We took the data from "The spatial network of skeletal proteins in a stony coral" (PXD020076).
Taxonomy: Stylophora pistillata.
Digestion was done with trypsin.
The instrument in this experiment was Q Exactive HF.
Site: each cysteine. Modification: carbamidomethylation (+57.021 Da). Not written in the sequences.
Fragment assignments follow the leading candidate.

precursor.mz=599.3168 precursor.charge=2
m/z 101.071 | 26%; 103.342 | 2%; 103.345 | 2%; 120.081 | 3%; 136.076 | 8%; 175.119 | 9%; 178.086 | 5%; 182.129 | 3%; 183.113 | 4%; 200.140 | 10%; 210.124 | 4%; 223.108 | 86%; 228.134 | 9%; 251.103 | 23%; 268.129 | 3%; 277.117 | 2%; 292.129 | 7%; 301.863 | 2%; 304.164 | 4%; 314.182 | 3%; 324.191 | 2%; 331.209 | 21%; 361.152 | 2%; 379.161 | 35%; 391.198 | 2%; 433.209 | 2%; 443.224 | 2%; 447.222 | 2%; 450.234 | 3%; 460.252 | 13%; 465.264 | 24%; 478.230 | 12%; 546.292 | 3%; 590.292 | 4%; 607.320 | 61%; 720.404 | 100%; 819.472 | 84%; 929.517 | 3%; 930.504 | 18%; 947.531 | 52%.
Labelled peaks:
* 175.12 = y1 +R
* 720.40 = y6
* 819.47 = y7 +V
* 947.53 = y8 +Q
* 251.10 = b2 +SY
* 379.16 = b3 +Q
* 478.23 = b4 +V
* 929.52 = y8-18
* 930.50 = y8-17
* 465.26 = y8-18^2
* 361.15 = b3-18
* 223.11 = a2
* 450.23 = a4
* 200.14 = internal QV-28
* 228.13 = internal QV
* 277.12 = internal FE
* 292.13 = internal YQ
* 391.20 = internal YQV
* 447.22 = internal VFEA
* 101.07 = immonium Q
* 120.08 = immonium F
* 136.08 = immonium Y
Leading candidate: SYQVVFEAVR
Confidence in the match: 0.80
Measured neutral mass: 1196.619 Da